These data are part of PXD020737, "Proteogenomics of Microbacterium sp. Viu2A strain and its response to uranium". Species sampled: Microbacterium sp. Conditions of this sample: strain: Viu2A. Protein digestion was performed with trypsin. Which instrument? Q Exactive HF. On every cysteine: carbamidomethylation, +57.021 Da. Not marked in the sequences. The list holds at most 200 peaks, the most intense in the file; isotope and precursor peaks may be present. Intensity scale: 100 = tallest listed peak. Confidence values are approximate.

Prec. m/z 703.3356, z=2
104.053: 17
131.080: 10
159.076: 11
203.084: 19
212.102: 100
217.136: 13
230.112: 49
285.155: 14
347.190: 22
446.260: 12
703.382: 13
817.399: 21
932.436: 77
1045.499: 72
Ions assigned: 212.102 b(3)-H2O, 932.436 y(8), 1045.499 y(9), 230.112 b(3), 347.190 y(3), 817.399 y(7), 203.084 int AM, 104.053 imm(M), 446.260 y(4), 159.076 b(2), 131.080 a(2)
Call: ASAMLDDQQVAEK
Chance of being right: 99%
Close rivals: none
Monoisotopic mass: 1404.6555 Da
Cleavages seen: 7 of 12